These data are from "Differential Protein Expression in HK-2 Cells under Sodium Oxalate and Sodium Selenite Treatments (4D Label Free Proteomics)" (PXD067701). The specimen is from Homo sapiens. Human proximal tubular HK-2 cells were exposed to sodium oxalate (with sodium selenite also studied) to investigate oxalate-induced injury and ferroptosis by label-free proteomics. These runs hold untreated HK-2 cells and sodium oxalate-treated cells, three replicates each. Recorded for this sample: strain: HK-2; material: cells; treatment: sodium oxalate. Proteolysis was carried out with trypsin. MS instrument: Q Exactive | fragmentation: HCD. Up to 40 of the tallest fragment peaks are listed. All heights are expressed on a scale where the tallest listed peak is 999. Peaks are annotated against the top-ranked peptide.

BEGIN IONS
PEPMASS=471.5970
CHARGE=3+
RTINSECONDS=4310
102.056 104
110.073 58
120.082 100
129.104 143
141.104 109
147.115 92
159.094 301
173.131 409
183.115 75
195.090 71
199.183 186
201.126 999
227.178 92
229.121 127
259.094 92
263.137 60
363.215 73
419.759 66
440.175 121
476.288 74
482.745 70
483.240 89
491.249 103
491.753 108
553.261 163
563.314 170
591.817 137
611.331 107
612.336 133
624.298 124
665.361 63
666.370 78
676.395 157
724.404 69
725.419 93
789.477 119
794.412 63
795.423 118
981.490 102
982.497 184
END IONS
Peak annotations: 563.314 y5; 553.261 b5; 676.395 y6; 129.104 y1-H2O; 624.298 b6; 440.175 b4; 789.477 y7; 147.115 y1; 195.090 b2; 110.073 H immonium
Proposed peptide: GHMNIALLSDLTK [99%]
Mass error: +14.0 ppm; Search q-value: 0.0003; Protein match: Thioredoxin-dependent peroxide reductase, mitochondrial (PRDX3, P30048); Protein positions: 154-166; Measured neutral mass: 1411.769 Da